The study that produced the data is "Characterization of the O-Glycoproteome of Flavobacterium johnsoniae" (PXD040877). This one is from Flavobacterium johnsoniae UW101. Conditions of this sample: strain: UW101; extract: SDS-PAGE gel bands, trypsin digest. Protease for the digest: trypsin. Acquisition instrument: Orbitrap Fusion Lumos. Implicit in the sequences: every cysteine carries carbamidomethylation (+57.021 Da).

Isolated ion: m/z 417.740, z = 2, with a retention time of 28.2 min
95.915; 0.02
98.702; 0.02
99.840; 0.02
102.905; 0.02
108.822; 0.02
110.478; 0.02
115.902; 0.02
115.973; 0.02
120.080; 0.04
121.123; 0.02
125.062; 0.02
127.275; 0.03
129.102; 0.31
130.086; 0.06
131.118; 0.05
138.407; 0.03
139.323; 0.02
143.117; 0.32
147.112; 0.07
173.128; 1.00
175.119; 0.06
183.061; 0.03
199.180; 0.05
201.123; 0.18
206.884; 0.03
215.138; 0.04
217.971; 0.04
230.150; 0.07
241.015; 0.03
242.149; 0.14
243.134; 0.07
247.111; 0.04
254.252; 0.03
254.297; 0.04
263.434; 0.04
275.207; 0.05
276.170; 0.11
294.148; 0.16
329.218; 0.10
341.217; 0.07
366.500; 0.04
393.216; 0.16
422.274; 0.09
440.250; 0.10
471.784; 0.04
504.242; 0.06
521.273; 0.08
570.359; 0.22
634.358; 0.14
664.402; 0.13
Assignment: SLLQVM[+15.9949]K
Probability: 99%
PTMs: oxidation on M6; Molecular formula: C36H67N9O11S; Explained intensity: 62%; Bonds covered: 5 of 6; Source protein: DUF2723 domain-containing protein (Fjoh_1626, A5FJG8); Order not shown by the fragments: S1-L2
Fragment annotation: 129.102 y1-H2O | 130.086 y1-NH3 | 147.112 y1 | 173.128 a2 | 201.123 b2 | 230.150 y2-CH4SO | 242.149 LQ internal | 247.111 VM[+15.9949] internal | 294.148 y2 | 329.218 y3-CH4SO | 341.217 LQV internal | 393.216 y3 | 504.242 y4-NH3 | 521.273 y4 | 570.359 y5-CH4SO | 634.358 y5